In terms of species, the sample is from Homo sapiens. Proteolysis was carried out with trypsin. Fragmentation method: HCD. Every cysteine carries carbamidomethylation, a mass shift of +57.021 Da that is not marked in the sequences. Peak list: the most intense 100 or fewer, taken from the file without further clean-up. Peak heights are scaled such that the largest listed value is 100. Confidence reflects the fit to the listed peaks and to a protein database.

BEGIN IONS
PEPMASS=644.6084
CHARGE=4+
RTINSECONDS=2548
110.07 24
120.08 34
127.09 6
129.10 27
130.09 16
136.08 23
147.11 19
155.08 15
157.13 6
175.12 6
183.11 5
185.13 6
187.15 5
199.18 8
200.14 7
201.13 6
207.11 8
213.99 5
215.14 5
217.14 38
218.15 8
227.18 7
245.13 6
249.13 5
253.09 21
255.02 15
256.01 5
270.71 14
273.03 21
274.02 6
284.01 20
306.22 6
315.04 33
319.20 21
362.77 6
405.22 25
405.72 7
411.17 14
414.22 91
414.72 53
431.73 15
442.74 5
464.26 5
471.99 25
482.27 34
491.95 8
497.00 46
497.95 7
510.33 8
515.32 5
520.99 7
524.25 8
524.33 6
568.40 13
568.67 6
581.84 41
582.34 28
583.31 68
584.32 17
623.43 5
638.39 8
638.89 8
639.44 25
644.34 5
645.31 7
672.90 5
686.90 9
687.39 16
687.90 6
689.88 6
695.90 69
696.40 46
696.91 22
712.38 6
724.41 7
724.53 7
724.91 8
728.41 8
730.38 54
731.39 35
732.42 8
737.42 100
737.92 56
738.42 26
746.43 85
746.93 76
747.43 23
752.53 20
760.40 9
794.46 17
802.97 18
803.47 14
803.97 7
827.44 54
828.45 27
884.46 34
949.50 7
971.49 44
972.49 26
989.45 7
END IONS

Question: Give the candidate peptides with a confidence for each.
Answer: KRALVAIGTHDLDTLSGPFTYTAK (high)

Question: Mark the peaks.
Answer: 147.11 y1+, 218.15 y2+, 319.20 y3+, 482.27 y4+, 583.31 y5+, 730.38 y6+, 827.44 y7+, 414.22 y7++, 884.46 y8+, 442.74 y8++, 971.49 y9+, 568.40 b5+, 639.44 b6+, 752.53 b7+, 524.33 b10++, 581.84 b11++, 638.39 b12++, 695.90 b13++, 746.43 b14++, 497.95 b14+++, 802.97 b15++, 129.10 y1-H2O+, 130.09 y1-NH3+, 200.14 y2-H2O+, 201.13 y2-NH3+, 464.26 y4-H2O+, 712.38 y6-H2O+, 405.22 y7-H2O++, 515.32 b10-H2O++, 686.90 b13-H2O++, 687.39 b13-NH3++, 737.42 b14-H2O++, 794.46 b15-NH3++, 724.53 a7+, 127.09 internal GP-CO, 155.08 internal GP, 157.13 internal AL-CO, 185.13 internal AL, 187.15 internal TL-CO, 215.14 internal TL, 217.14 internal PF-CO, 245.13 internal PF, 249.13 internal FT, 253.09 internal HD, 411.17 internal GTHD, 110.07 imm. H, 120.08 imm. F, 136.08 imm. Y, 405.72 y7-H2O++ iso1, 414.72 y7++ iso1, 584.32 y5+ iso1, 638.89 b12++ iso1, 687.90 b13-NH3++ iso1, 696.40 b13++ iso1, 696.91 b13++ iso2, 737.92 b14-H2O++ iso1, 738.42 b14-H2O++ iso2, 746.93 b14++ iso1, 747.43 b14++ iso2, 803.47 b15++ iso1, 803.97 b15++ iso2, 828.45 y7+ iso1, 972.49 y9+ iso1